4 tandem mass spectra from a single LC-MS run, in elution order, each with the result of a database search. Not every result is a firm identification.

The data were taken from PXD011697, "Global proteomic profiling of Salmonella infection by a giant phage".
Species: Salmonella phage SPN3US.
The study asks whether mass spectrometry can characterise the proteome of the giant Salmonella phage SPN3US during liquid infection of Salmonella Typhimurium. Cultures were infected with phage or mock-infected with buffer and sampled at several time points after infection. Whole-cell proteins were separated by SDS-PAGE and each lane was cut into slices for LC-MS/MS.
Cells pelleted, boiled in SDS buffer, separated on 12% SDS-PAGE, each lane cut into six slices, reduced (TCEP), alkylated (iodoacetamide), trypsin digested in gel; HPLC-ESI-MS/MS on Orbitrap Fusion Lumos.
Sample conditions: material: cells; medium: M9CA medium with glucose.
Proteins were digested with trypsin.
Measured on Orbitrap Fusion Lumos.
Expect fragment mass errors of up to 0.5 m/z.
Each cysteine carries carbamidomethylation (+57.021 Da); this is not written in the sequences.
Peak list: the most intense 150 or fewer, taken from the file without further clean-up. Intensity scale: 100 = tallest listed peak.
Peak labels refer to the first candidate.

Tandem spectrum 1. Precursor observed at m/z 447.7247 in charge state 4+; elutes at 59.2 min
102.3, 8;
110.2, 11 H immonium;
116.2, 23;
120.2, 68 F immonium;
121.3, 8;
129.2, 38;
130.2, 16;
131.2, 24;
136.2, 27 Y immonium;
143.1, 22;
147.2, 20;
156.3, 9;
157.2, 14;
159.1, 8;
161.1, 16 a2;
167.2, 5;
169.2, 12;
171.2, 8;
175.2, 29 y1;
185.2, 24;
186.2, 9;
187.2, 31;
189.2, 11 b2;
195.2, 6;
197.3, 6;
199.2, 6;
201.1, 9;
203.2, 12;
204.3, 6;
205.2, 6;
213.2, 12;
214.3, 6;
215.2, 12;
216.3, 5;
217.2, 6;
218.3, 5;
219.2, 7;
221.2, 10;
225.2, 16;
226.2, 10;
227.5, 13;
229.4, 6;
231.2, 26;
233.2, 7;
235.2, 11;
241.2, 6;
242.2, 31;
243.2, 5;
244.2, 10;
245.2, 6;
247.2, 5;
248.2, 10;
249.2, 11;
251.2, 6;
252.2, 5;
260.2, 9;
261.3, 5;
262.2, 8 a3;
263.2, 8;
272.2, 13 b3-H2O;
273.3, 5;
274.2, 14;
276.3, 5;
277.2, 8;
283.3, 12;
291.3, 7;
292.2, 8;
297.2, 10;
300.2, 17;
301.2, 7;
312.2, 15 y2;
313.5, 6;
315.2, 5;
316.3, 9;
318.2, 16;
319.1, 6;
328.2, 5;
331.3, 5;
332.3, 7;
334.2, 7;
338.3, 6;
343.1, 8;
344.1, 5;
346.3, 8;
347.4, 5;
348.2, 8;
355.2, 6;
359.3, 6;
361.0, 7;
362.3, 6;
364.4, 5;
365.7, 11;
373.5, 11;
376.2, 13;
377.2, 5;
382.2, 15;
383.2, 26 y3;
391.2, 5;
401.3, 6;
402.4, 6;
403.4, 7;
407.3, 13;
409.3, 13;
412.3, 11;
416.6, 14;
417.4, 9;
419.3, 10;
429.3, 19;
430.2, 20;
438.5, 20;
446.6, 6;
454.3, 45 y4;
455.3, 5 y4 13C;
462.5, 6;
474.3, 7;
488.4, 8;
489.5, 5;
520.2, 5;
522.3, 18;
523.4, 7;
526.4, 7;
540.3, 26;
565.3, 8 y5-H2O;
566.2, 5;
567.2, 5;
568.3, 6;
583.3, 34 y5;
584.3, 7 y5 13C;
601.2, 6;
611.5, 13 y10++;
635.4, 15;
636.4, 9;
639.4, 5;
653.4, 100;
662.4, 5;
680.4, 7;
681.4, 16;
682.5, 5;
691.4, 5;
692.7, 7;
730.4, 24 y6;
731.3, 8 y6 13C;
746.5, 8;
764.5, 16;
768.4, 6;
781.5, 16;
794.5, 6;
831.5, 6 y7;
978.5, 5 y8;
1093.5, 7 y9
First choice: STTLYKDFTFEAAHR picked at isotope +1 [secure, 99%]
Mods: none | Bond coverage: 11 of 14 | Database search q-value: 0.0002

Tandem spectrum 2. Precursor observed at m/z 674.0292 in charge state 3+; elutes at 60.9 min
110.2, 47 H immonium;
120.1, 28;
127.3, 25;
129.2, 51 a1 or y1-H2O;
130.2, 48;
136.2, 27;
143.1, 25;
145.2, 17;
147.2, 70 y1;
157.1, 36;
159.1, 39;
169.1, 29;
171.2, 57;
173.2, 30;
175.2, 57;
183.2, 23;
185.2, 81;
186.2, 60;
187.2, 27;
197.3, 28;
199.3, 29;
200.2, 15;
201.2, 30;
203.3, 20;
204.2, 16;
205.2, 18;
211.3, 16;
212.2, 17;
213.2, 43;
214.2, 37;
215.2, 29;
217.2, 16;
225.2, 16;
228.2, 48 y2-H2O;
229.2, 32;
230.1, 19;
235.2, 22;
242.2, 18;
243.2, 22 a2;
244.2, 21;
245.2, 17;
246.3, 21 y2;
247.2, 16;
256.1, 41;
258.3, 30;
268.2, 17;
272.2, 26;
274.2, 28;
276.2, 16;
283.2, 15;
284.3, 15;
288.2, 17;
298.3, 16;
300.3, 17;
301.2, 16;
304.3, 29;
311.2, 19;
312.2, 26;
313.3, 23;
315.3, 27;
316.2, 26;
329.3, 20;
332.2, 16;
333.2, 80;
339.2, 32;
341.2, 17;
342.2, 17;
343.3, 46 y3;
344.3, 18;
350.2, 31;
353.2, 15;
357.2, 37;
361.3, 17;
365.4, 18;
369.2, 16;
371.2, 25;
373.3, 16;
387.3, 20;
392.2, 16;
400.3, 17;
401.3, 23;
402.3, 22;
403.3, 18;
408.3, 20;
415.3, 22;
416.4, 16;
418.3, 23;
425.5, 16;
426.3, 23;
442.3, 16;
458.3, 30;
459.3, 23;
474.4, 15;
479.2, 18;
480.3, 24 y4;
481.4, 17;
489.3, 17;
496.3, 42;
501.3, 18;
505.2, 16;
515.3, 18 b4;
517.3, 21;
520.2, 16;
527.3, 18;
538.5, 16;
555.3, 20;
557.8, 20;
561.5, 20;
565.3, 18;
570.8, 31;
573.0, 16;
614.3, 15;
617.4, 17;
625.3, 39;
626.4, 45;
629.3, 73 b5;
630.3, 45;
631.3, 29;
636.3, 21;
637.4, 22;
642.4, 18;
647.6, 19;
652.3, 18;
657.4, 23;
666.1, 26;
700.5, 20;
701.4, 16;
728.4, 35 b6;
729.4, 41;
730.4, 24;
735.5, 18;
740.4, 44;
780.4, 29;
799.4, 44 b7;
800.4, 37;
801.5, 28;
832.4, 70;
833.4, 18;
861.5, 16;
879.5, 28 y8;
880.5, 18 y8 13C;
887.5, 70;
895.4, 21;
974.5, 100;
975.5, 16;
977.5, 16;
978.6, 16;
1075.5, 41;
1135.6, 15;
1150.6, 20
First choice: RNMINVALNN[Deamidated]GTLQHPVK [uncertain, 60%]; else RNMINVALNNGTLQ[Deamidated]HPVK [outside chance, 20%]; else RNMIN[Deamidated]VALNNGTLQHPVK [outside chance, 5%]
These differ only in where the modification sits.

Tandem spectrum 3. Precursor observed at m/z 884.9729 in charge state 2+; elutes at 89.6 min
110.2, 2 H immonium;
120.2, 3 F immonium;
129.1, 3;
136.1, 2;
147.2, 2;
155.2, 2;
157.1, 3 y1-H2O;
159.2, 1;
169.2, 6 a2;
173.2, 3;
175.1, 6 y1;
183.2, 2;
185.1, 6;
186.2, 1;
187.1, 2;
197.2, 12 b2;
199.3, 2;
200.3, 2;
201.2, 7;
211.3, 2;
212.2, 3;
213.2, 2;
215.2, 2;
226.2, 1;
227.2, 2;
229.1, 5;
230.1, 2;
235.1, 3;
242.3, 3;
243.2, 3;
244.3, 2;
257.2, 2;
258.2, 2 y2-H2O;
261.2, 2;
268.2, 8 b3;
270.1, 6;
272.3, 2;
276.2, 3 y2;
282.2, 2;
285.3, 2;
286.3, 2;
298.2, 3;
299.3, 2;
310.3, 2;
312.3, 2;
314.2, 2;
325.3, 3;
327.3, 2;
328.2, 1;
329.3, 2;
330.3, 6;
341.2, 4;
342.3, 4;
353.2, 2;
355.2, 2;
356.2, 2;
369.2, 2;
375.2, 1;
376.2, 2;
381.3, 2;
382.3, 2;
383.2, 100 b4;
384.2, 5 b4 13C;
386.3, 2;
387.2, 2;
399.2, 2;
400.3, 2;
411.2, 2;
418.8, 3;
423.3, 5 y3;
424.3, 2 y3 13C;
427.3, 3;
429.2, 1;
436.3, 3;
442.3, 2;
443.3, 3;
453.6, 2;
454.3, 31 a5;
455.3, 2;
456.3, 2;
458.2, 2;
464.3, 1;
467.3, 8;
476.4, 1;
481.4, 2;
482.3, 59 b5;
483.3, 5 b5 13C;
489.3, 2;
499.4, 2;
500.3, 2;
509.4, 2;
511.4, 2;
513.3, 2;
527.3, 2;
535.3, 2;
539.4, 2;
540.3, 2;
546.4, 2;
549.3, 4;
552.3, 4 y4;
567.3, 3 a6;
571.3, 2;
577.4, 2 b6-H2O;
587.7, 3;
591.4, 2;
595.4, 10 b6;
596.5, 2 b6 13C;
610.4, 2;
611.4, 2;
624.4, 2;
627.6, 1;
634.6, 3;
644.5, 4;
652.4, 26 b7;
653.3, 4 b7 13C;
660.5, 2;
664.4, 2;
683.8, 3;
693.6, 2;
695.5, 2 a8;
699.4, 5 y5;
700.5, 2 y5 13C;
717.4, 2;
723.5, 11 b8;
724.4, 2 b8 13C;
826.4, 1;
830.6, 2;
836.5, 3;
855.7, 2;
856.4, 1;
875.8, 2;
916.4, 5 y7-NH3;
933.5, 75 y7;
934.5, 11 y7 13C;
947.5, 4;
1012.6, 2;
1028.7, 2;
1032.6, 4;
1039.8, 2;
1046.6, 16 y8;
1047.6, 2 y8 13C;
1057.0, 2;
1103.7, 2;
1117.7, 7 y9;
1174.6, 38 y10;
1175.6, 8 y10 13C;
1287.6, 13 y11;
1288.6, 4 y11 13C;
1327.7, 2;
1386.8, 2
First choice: [Delta:H(2)C(2)]-LGADVIGAIPHFEFTR [probable, 90%]
Mods: an acetaldehyde adduct on the N-terminus | Mass error: +0.2 ppm | Bond coverage: 13 of 15 | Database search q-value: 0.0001

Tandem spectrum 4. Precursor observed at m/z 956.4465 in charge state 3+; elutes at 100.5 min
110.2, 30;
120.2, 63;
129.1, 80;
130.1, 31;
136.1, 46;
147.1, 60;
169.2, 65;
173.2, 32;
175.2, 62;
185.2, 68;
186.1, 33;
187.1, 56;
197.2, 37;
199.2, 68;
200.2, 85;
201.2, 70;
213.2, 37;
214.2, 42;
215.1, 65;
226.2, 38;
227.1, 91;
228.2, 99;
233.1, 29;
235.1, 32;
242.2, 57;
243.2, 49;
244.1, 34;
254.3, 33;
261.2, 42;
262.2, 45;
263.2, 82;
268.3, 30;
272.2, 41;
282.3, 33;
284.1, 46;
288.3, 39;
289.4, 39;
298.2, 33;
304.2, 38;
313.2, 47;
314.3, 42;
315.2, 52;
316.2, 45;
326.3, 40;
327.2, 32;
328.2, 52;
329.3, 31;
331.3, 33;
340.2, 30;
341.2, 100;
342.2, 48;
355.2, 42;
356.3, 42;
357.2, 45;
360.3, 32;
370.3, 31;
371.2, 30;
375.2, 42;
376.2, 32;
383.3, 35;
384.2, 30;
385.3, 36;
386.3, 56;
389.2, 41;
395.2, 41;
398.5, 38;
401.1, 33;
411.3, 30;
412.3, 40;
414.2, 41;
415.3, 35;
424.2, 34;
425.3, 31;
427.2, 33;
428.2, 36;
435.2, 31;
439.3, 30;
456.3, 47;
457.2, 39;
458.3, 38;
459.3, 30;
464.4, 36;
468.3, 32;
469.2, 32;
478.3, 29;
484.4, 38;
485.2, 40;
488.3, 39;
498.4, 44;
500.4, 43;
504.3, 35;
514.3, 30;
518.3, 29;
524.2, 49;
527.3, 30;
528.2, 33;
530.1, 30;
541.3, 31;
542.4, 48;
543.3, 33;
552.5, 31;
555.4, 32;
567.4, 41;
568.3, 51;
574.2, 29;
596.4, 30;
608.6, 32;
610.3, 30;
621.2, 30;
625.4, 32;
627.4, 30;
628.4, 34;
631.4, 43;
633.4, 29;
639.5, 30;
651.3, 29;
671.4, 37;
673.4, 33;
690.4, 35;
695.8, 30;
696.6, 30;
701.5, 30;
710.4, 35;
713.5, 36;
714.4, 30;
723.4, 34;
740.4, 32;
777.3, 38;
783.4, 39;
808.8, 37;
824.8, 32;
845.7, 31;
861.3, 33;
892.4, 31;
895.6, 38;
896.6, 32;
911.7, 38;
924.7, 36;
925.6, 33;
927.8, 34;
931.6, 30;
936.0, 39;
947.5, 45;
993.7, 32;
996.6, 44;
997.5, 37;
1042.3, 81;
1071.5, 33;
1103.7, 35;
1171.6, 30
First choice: unassigned